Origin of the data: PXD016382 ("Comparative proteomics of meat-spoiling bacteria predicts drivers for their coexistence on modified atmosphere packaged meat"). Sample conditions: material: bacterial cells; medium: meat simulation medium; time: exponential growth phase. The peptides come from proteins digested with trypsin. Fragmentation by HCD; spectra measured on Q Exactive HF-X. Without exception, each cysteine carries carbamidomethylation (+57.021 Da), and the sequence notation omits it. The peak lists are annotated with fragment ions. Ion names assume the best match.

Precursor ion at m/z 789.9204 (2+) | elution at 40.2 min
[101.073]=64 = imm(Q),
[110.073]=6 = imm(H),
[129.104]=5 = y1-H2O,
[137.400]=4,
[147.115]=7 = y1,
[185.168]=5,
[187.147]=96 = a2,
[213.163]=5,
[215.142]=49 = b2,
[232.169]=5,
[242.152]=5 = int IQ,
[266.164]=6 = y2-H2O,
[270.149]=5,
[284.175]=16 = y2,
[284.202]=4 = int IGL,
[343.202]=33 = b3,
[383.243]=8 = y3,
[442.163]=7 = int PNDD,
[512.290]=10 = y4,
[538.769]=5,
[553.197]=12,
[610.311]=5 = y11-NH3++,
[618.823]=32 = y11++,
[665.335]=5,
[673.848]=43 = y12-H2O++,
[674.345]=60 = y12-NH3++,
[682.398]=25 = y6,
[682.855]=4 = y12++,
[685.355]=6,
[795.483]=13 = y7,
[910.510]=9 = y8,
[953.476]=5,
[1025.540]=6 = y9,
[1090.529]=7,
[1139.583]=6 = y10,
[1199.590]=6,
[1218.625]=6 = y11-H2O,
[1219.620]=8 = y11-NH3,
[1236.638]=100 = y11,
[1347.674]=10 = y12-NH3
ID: TIQPNDDIGLEVHK
Probability: 99%
Not ruled out: none
Molecular formula: C68H111N19O24
Calculated monoisotopic mass: 1577.8049 Da
Precursor error: +13.5 ppm
Intensity explained: 90%
Backbone bonds with an ion: 11 of 13
Protein: Cupin type-2 domain-containing protein (BN424_mp0067, A0A1Z5AYQ9)
Location: 43-56
Species: Carnobacterium maltaromaticum
Cleavage: one end was not made by the enzyme